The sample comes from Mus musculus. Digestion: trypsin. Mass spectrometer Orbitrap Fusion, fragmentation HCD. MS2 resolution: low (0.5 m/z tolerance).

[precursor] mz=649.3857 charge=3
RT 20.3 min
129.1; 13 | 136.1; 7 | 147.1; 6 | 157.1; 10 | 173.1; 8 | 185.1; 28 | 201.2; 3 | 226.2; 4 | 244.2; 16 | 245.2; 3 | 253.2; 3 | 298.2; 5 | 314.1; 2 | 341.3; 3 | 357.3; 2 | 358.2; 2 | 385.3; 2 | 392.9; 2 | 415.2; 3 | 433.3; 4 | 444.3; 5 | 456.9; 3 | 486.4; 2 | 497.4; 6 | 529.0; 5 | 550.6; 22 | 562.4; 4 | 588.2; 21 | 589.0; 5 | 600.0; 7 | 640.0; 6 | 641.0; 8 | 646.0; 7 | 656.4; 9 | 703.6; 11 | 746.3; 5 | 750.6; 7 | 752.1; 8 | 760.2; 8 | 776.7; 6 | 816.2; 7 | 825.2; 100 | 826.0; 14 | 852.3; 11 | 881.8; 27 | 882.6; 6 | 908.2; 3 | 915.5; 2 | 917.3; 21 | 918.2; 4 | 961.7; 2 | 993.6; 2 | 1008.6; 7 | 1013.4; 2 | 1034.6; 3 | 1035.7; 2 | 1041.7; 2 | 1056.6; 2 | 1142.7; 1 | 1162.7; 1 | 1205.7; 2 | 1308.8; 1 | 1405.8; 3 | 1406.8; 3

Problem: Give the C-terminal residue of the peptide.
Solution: The residue is lysine (K).

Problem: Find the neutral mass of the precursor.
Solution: Take the m/z, subtract 1.00728, multiply what remains by 3, and you get 1945.135 Da.

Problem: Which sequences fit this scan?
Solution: LALPSRPGLEKKPDSLPK
ID confidence: 99%

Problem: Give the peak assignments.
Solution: y1-H2O = 129.1, y1 = 147.1, a2 = 157.1, b2 = 185.1, y2-H2O = 226.2, y2 = 244.2, b3 = 298.2, y3 = 357.3, y4 = 444.3, y8(2+) = 456.9, y15(3+) = 550.6, y16(3+) = 588.2, y6 = 656.4, b14(2+) = 752.1, y14(2+) = 776.7, y15(2+) = 825.2, b16(2+) = 852.3, y16(2+) = 881.8, y17-H2O(2+) = 908.2, y17(2+) = 917.3, b10 = 1034.6, b10 isotope = 1035.7, y9 = 1041.7, b11 = 1162.7, y12 = 1308.8

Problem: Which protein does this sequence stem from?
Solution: Uncharacterized protein C19orf47 homolog (2310022A10Rik, G5E8E3), residues 323 to 340.

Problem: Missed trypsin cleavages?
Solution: missed=1; after K11.

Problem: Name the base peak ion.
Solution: What appears at m/z 825.2 is y15(2+), namely the last 15 residues (PSRPGLEKKPDSLPK), charge 2+.

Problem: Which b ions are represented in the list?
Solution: b2, b3, b10, b11, b14 and b16.